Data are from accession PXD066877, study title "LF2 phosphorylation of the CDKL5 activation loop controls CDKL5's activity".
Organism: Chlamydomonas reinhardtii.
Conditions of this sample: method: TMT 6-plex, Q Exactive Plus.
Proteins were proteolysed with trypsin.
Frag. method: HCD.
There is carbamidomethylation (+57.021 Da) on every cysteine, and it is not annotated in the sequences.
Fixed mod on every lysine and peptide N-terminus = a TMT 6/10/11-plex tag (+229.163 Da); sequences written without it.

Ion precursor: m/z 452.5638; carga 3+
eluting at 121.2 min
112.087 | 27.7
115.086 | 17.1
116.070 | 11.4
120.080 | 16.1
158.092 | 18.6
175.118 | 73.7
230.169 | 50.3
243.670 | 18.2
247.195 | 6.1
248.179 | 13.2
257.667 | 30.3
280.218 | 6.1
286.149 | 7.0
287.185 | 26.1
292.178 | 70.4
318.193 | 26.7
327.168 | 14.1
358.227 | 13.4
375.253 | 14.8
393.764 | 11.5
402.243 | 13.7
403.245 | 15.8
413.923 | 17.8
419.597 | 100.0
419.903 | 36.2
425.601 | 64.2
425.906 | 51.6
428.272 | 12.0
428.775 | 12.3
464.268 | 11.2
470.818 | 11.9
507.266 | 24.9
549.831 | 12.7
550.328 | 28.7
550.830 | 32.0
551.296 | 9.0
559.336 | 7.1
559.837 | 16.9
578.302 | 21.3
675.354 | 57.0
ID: QRS(ph)PAGFQR - confident, 99%
Modified residues: phosphorylation on S3
Monoisotopic mass: 1354.6710 Da
Matched intensity: 43%
Bond coverage: 6 of 8
Protein: Uncharacterized protein (CHLRE_16g674600v5, A0A2K3CVH4)
Residues: 319-327
Organism: Chlamydomonas reinhardtii
Assigned peaks: 112.087 [immonium R-NH3], 120.080 [immonium F], 158.092 [y1-NH3], 175.118 [y1], 230.169 [whole tag], 257.667 [b2^2], 286.149 [y2-NH3], 292.178 [b3-H3PO4^2], 358.227 [b1], 419.903 [precursor-H3PO4^3], 507.266 [y4], 578.302 [y5], 675.354 [y6]